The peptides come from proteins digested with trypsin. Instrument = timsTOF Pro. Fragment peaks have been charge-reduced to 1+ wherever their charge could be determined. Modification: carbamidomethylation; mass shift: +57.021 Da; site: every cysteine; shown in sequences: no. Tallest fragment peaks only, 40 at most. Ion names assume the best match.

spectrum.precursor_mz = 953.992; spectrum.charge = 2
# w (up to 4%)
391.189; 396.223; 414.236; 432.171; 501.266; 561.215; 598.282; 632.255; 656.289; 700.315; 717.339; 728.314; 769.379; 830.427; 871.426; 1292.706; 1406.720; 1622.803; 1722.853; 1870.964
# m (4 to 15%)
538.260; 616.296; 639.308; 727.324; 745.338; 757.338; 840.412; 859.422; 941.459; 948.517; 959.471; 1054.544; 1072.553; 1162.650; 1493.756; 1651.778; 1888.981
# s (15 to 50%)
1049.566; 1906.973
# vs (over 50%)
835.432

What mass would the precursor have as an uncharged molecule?
1905.969 Da, found by subtracting 1.00728 from the m/z and multiplying the difference by 2.

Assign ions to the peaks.
mz,ion
396.22,b4-H2O
414.24,b4
432.17,TQSN[Deamidated] internal
501.27,b5
538.26,y4
598.28,b6-H2O
616.30,b6
639.31,y5
717.34,a7
727.32,b7-H2O
728.31,b7-NH3
745.34,b7
835.43,y7
840.41,b8-H2O
941.46,b9-H2O
948.52,y8
959.47,b9
1049.57,y9
1054.54,b10-H2O
1072.55,b10
1162.65,y10
1406.72,y12
1493.76,y13
1722.85,y15
1906.97,prec

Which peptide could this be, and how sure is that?
LATQSN[Deamidated]EITIPVTFESR - 99%